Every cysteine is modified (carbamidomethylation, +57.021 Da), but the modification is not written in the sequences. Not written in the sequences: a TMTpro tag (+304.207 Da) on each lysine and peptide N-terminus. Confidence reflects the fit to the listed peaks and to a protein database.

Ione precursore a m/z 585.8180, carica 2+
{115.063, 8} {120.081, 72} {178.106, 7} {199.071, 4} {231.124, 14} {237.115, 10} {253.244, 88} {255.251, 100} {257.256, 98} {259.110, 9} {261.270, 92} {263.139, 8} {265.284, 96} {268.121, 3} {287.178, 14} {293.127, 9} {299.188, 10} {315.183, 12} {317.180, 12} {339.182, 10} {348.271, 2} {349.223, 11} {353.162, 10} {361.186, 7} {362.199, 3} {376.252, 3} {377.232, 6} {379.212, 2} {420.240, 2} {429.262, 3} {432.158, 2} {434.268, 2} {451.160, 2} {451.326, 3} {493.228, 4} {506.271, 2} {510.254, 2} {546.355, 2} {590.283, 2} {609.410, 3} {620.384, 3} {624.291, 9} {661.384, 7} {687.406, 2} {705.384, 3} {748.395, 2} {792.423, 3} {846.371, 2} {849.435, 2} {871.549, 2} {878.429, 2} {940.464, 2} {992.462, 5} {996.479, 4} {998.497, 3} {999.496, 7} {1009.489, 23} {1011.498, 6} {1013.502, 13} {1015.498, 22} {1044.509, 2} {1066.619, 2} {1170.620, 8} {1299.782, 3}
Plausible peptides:
  LENMGFR: 0.90
Error: +2.3 ppm; Matched intensity: 12%; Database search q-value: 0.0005; Protein match: Trafficking protein particle complex subunit 6B (Trappc6b, A0A8C2MCS4); Location: 36-42; Species: Cricetulus griseus; Order not shown by the fragments: L1-E2, F6-R7
Peak labels: 120.08 (immonium F), 624.29 (y5), 1170.62 (precursor), 661.38 (b3), 493.23 (y4-NH3), 792.42 (b4), 510.25 (y4), 379.21 (y3), 849.44 (b5)

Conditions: Sample origin: Cricetulus griseus. Digestion: trypsin. Run on timsTOF Pro.